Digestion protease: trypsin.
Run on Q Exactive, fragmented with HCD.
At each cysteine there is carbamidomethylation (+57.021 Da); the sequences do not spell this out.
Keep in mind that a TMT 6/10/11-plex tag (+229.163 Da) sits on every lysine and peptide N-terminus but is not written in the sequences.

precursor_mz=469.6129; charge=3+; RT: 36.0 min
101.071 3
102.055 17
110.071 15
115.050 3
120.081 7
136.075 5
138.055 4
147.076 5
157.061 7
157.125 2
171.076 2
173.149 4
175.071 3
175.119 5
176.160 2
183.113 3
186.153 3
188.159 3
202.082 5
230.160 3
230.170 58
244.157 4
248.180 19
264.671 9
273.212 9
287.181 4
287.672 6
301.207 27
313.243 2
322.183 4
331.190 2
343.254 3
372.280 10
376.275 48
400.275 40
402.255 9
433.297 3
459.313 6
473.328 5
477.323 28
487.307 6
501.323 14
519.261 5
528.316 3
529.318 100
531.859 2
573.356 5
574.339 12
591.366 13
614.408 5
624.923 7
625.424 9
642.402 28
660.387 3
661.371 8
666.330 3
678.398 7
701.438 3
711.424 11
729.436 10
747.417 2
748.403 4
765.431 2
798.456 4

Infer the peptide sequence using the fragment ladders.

The 3+ precursor ion, m/z 469.6129, has neutral mass 1405.817 Da.

y ladder as read from the C-terminus, with water plus a proton (19.018) as the base:
y1 376.275: +357.257 = K(+229.16)
y2 477.323: +101.048 = T
y3 591.366: +114.043 = N
y4 678.398: +87.032 = S
y5 765.431: +87.033 = S
Subtract the last y ion from the whole peptide (MH+): 641.39 = an unresolved gap

b series (read from the N-terminus; start 1.007, a proton):
b1 301.207: +300.200 = A with the terminal +229.16
b2 400.275: +99.068 = V
b3 529.318: +129.043 = E
b4 642.402: +113.084 = L/I
b5 729.436: +87.034 = S

AVELSSNTK matches; calculated mass 1405.818 Da. The steps do not tell L from I, so the letters chosen there are not shown by the ladders.

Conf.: almost certain, 99%
Fragment annotation: imm E = 102.055 | internal SS-CO = 147.076 | internal SS-H2O = 157.061 | internal SS = 175.071 | internal SN = 202.082 | y2-H2O^2 = 230.160 | intact tag = 230.170 | a1 = 273.212 | y3-H2O^2 = 287.181 | y3-NH3^2 = 287.672 | b1 = 301.207 | y4-NH3^2 = 331.190 | a2 = 372.280 | y1 = 376.275 | b2 = 400.275 | y2-H2O = 459.313 | y2 = 477.323 | a3 = 501.323 | b3 = 529.318 | y3-H2O = 573.356 | y3-NH3 = 574.339 | y3 = 591.366 | a4 = 614.408 | b4 = 642.402 | y4-H2O = 660.387 | y4-NH3 = 661.371 | y4 = 678.398 | a5 = 701.438 | b5-H2O = 711.424 | b5 = 729.436 | y5-H2O = 747.417 | y5-NH3 = 748.403 | y5 = 765.431 | b6-H2O = 798.456